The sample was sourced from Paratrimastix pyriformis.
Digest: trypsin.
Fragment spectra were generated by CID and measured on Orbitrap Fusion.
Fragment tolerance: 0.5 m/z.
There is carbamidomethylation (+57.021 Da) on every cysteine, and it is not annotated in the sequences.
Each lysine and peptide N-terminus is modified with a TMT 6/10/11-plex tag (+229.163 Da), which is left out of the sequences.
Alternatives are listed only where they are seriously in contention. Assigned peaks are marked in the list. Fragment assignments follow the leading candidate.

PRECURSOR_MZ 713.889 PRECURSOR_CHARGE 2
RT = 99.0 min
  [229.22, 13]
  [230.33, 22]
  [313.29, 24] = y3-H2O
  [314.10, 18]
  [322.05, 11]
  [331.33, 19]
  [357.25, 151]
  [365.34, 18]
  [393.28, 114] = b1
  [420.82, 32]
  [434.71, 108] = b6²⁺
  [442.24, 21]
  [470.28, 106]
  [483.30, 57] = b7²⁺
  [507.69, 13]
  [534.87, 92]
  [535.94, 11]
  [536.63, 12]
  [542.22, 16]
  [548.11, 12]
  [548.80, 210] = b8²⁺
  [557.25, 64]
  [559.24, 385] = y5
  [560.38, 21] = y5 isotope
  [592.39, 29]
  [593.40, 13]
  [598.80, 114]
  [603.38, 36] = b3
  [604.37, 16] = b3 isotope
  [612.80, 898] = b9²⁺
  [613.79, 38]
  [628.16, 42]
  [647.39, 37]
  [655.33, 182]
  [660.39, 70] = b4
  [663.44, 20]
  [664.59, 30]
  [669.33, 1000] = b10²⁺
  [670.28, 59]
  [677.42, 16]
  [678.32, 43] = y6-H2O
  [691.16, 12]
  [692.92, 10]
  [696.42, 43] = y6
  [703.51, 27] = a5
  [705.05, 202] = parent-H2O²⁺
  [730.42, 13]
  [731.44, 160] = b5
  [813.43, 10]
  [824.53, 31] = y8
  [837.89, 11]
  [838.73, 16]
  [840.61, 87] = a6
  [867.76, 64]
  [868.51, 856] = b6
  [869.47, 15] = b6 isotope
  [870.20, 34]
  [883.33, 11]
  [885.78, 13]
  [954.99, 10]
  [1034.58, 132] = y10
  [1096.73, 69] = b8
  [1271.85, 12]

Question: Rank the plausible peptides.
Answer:
1) YPLGAHPMQLA | very high

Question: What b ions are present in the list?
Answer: b1, b3, b4, b5, b6, b7, b8, b9 and b10.